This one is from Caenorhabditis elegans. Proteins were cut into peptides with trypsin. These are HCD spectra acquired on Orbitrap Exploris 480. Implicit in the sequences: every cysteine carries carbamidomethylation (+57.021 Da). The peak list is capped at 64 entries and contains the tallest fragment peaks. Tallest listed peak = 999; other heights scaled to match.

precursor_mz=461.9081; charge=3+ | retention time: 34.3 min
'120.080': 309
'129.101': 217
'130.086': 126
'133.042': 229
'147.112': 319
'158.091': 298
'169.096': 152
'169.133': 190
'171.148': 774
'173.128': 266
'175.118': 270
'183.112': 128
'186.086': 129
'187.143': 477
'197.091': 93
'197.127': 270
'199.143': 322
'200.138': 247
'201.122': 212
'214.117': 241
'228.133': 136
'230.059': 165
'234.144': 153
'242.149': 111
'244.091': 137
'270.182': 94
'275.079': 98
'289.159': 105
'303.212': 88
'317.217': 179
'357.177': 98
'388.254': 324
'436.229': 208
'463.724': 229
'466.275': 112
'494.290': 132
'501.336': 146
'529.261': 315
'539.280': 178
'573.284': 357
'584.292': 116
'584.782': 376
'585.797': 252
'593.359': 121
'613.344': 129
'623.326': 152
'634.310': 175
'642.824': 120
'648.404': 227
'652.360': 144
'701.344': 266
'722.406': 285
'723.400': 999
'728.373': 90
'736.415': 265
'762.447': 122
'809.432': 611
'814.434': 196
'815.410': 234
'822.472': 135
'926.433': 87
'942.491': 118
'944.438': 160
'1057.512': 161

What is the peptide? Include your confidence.
VNLDQLQHFNR [0.99]

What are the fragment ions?
Imm-F	120.080
y1-NH3	158.091
y1	175.118
b2-NH3	197.091
b2	214.117
y2	289.159
internal LDQ	357.177
y3	436.229
y8++	529.261
b9-H2O++	539.280
y4	573.284
y9++	585.797
y10-NH3++	634.310
y10++	642.824
y5	701.344
y6	814.434
y7	942.491
y8	1057.512

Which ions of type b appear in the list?
b2.

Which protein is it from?
Hpc2-related domain-containing protein (pqn-80, A0A0K3AX73), residues 85 to 95.

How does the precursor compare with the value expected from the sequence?
The calculated m/z equals 461.9091; accordingly, the error equals -2.2 ppm.

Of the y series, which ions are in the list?
y1, y2, y3, y4, y5, y6, y7, y8, y9 and y10.